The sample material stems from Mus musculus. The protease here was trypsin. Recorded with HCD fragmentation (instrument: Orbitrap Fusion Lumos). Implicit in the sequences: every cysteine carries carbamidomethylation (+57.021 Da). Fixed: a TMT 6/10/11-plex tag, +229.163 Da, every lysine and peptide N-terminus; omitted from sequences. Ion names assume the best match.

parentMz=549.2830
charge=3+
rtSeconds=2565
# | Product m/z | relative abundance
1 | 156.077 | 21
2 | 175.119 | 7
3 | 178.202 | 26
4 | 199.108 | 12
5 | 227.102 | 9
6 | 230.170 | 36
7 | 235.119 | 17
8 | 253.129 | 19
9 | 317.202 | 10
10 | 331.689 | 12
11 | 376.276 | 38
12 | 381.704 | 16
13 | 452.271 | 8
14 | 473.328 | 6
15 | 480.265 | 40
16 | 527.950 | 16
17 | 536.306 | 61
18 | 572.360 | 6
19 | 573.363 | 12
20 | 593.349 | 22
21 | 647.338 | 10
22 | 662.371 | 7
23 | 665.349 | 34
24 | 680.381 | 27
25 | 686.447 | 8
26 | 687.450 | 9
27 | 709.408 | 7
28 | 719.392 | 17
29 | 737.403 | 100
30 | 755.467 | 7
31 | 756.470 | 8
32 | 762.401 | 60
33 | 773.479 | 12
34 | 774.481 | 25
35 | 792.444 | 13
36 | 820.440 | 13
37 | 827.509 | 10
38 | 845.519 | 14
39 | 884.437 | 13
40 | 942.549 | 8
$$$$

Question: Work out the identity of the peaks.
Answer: 199.108 = int(PE-28), 227.102 = int(PE), 230.170 = whole tag, 317.202 = b1, 376.276 = y1, 381.704 = y4^2, 452.271 = a2, 480.265 = b2, 527.950 = precursor-64^3, 536.306 = y2, 593.349 = b3, 647.338 = y3-18, 662.371 = b4-18, 665.349 = y3, 680.381 = b4, 709.408 = a5, 719.392 = b5-18, 737.403 = b5, 762.401 = y4, 820.440 = b6-64, 884.437 = b6

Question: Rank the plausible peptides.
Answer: SYLSGM(+15.99)PECK (prob. 99%)

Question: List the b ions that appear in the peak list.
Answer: b1, b2, b3, b4, b5 and b6.

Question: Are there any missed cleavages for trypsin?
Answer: Zero missed sites.